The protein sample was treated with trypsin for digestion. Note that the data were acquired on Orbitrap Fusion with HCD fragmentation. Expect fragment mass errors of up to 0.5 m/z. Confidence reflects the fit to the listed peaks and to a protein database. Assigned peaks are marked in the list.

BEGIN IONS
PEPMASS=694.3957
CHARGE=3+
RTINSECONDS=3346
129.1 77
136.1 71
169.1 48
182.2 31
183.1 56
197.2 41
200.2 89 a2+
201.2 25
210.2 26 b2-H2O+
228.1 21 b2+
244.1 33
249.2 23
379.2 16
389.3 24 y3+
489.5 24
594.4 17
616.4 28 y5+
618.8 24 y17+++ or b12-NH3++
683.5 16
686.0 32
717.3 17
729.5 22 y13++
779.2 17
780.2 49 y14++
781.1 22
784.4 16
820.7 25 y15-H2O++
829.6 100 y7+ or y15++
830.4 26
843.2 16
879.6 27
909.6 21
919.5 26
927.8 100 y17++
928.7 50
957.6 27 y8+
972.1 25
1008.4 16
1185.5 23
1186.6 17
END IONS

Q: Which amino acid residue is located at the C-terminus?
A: Arginine (R)

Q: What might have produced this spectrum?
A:
  QVPVVTGSKDLQNVNITLR (99%)